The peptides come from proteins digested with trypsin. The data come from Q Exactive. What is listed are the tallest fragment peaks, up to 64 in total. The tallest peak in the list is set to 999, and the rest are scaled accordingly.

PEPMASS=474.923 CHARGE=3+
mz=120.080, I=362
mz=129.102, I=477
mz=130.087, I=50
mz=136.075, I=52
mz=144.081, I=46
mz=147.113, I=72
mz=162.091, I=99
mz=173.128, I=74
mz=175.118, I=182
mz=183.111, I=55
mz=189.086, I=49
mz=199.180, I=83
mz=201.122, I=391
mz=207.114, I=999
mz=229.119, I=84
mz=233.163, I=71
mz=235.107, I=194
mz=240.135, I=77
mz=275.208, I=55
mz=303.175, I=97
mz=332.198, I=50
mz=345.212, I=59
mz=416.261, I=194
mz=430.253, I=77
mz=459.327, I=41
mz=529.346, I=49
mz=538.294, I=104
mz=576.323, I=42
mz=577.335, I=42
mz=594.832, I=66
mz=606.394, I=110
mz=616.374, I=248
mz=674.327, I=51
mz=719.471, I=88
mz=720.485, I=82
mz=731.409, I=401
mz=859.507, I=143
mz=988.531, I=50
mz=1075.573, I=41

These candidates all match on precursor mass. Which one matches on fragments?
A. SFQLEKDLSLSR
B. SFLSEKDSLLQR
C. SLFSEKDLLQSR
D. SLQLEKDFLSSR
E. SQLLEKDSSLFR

The peptide is SFLSEKDSLLQR (B). The b and y ion matches total 3 for A, 13 for B, 9 for C, 2 for D and 1 for E.

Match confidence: high
Peaks accounted for: y1 = 175.118, y2 = 303.175, y3 = 416.261, y4 = 529.346, y5 = 616.374, y6 = 731.409, y7 = 859.507, y7 2+ = 430.253, y8 = 988.531, y9 = 1075.573, y9 2+ = 538.294, y10 2+ = 594.832, b2 = 235.107, a2 = 207.114, LS-CO internal = 173.128, LS-H2O internal = 183.111, LS internal = 201.122, imm(F) = 120.080